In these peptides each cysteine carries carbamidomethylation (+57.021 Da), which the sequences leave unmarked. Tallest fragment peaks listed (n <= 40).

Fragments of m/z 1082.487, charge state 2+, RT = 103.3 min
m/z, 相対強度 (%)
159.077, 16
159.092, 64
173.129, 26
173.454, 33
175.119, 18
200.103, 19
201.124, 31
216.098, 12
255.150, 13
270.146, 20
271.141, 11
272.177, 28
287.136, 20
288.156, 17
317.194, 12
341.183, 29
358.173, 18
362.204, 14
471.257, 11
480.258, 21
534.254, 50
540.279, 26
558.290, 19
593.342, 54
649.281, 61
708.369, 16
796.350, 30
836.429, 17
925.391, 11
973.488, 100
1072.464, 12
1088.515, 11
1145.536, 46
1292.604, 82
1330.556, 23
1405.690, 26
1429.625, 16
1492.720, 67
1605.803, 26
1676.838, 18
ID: YGWSAGIVGSNFEFN[Deamidated]GDTNK
Confidence: 90%
Modifications: deamidation on N15
Theoretical neutral mass: 2162.9545 Da
Explained intensity: 27%
Cleavages seen: 8 of 19
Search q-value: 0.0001
Observed mass: 2162.959 Da
Marked peaks:
m/z 159.092: imm(W)
m/z 649.281: y6
m/z 534.254: y5
m/z 796.350: y7
m/z 1330.556: y12
m/z 358.173: internal VGSN
m/z 1429.625: y13
m/z 362.204: y3
m/z 216.098: internal SAG
m/z 1072.464: y9
m/z 925.391: y8

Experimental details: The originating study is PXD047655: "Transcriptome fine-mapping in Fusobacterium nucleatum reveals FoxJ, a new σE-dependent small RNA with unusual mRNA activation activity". The sample was taken from Fusobacterium nucleatum subsp. nucleatum ATCC 23726. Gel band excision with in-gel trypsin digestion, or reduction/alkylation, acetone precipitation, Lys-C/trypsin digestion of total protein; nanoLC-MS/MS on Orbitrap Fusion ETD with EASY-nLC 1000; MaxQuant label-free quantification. Experimental condition: strain: ATCC 23726; material: cells; genome: NZ_CP028109.1. Digest: trypsin. Spectra were recorded on Orbitrap Fusion using HCD fragmentation.